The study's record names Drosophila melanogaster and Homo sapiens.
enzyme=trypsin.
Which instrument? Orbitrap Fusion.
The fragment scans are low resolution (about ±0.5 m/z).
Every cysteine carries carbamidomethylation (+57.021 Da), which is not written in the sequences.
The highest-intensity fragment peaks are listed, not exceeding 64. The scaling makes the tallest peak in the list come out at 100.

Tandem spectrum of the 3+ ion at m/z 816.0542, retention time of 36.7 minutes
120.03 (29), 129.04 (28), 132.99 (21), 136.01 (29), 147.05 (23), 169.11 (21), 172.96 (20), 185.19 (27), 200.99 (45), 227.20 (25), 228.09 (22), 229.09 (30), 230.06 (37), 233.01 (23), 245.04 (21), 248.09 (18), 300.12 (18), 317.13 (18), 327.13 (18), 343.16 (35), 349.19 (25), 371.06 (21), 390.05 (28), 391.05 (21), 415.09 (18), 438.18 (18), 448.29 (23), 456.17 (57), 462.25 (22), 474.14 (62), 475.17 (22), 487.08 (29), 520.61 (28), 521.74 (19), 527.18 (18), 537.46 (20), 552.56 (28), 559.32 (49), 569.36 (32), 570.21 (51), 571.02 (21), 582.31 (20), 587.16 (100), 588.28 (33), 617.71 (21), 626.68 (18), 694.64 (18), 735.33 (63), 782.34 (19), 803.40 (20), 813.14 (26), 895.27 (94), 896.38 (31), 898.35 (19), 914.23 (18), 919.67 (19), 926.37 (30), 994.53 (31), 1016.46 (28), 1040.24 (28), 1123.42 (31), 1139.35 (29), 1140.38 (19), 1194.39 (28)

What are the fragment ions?
y_1 = 147.05 | y_2 = 248.09 | y_3 = 349.19 | y_4 = 462.25 | y_7 = 735.33 | y_8 = 895.27 | y_8++ = 448.29 | y_9 = 994.53 | y_10 = 1123.42 | y_11 = 1194.39 | b_2 = 233.01 | b_6 = 813.14 | b_7 = 926.37 | b_8 = 1040.24 | b_9 = 1139.35 | b_9++ = 570.21 | b_10++ = 626.68 | y_1-H2O = 129.04 | b_10-H2O++ = 617.71 | a_7 = 898.35 | imm F = 120.03 | y_8 isotope = 896.38 | b_9 isotope = 1140.38

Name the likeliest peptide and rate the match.
#1 MTCLFCLNVLAEVCGTDITTK (confidence 0.99)

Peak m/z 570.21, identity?
The peak at m/z 570.21 belongs to b_9++, i.e. the first 9 residues (MTCLFCLNV), charge 2+.

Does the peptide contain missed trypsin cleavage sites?
No site was missed.

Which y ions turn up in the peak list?
y1, y2, y3, y4, y7, y8, y9, y10 and y11.

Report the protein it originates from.
Serine/threonine-protein phosphatase PP2A 65 kDa regulatory subunit (Pp2A-29B, P36179, Drosophila melanogaster), residues 501 to 521.